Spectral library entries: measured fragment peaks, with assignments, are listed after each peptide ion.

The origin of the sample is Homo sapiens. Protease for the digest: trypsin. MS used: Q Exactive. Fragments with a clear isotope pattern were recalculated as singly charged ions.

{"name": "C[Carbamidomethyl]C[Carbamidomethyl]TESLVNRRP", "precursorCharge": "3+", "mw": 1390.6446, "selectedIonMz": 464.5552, "peak_list": {"1391.653": [5.48, "prec"], "1373.641": 12.74, "1265.599": 10.69, "1231.622": [55.71, "y10"], "1214.601": [17.96, "y10-NH3"], "1122.598": 10.90, "1071.590": [100.00, "y9"], "1027.559": 6.83, "974.534": 5.90, "970.543": [29.64, "y8"], "952.530": [8.64, "y8-H2O"], "841.499": [39.06, "y7"], "824.471": [4.54, "y7-NH3"], "754.468": [4.77, "y6"], "670.387": 65.72, "665.334": 3.09, "624.356": [6.97, "y5-NH3"], "573.337": 13.11, "561.805": 9.70, "541.291": 3.04, "527.293": [6.13, "y9-H2O^2+"], "525.290": [8.80, "y4-NH3"], "478.767": 3.56, "476.284": 2.84, "447.118": 4.46, "446.251": 7.82, "431.086": 34.52, "429.087": 4.73, "361.025": 71.97, "359.027": 29.39, "343.014": 3.89, "321.068": [4.66, "b2"], "304.041": 4.12, "287.173": 5.68, "276.047": 5.37, "258.107": 5.49, "240.097": 7.10, "234.145": 3.91, "231.097": 4.13, "223.064": 6.36, "213.033": 4.61, "204.080": 4.65, "203.102": 4.83, "201.123": 4.07, "178.064": 32.59, "175.119": 6.85, "173.092": 3.49, "167.056": 7.99, "161.038": 9.61, "160.054": 3.02, "147.113": 6.16, "147.076": 4.93, "144.011": 4.37, "139.050": 10.14, "136.075": 11.78, "133.043": [37.04, "a1"], "130.086": 3.40, "129.102": 15.67, "129.066": 11.93, "120.081": 6.72, "116.016": 9.92, "110.071": 4.82, "102.055": [12.70, "immonium E"], "102.001": 3.98}}
ID confidence: almost certain